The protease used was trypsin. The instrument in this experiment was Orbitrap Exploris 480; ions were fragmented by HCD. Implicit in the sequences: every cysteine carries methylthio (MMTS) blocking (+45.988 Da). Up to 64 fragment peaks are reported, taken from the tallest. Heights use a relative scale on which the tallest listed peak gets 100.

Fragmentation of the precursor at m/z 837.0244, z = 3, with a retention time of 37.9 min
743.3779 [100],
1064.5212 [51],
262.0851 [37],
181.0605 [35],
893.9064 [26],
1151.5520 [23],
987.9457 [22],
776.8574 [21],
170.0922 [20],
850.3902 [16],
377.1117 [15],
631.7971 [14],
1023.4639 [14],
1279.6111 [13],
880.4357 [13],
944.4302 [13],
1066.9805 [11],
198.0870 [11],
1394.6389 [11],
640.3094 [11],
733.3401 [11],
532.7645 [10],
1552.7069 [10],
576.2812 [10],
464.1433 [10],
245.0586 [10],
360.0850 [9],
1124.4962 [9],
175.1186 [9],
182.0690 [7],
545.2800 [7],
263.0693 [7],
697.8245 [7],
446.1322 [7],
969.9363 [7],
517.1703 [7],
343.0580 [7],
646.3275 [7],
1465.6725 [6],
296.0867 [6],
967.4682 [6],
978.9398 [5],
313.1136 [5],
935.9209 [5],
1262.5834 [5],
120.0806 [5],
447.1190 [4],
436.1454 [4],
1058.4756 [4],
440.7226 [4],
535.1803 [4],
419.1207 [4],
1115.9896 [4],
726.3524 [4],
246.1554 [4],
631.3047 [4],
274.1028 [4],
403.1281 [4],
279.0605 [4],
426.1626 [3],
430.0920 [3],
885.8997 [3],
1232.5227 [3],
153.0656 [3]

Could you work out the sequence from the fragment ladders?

The 3+ precursor ion, m/z 837.0244, has neutral mass 2508.051 Da.

The y-ion series, read from the C-terminus, with a start of 19.018 (water plus a proton):
y1 175.1186: +156.1008 = R
y2 246.1554: +71.0368 = A
y ion 545.2800: +299.1246 = a stretch of undetermined residues
y ion 646.3275: +101.0475 = T
y ion 743.3779: +97.0504 = P
y ion 880.4357: +137.0578 = H
y ion 967.4682: +87.0325 = S
y ion 1064.5212: +97.0530 = P
y ion 1151.5520: +87.0308 = S
y ion 1279.6111: +128.0591 = Q
y ion 1394.6389: +115.0278 = D
y ion 1465.6725: +71.0336 = A
y ion 1552.7069: +87.0344 = S
MH+ exceeds the last y ion by 956.35, corresponding to a stretch of undetermined residues

From a start of one proton (1.007), the b ions read from the N-terminal end:
b2 262.0851: +261.0778 = a gap (could be M(+15.99) + N, in either order)
b3 377.1117: +115.0266 = D
b4 464.1433: +87.0316 = S
b5 535.1803: +71.0370 = A

Between the cleavages of b 535.1803 and y 1552.7069, by the precursor mass: 422.18 = a stretch of undetermined residues

That gives [261.0778 Da]DSA[422.18 Da]SADQSPSHPT[299.1246 Da]AR; these steps do not settle the rest.

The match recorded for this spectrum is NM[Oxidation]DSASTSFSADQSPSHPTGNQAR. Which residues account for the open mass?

Gap 261.0778 -> NM[Oxidation] (261.078)
Gap 422.18 -> STSF (422.180)
Gap 299.1246 -> GNQ (299.123)
Peptide mass: 2508.057 Da (calculated).

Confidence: 99%
Assigned peaks:
120.08  imm(F)
175.12  y1
198.09  b2-CH4SO
245.06  b2-NH3
246.16  y2
262.09  b2
263.07  int M[Oxidation]D
274.10  int DSA
313.11  b3-CH4SO
360.09  b3-NH3
377.11  b3
436.15  a4
440.72  y8++
446.13  b4-H2O
447.12  b4-NH3
464.14  b4
517.17  b5-H2O
532.76  y10++
535.18  b5
545.28  y5
576.28  y11++
631.30  y12-H2O++
631.80  y12-NH3++
640.31  y12++
646.33  y6
697.82  y13++
726.35  y7-NH3
733.34  y14++
743.38  y7
776.86  y15++
850.39  y16++
880.44  y8
893.91  y17++
935.92  y18-NH3++
944.43  y18++
967.47  y9
978.94  y19-H2O++
987.95  y19++
1023.46  y20++
1058.48  y21-NH3++
1064.52  y10
1066.98  y21++
1115.99  y22-NH3++
1124.50  y22++
1151.55  y11
1262.58  y12-NH3
1279.61  y12
1394.64  y13
1465.67  y14
1552.71  y15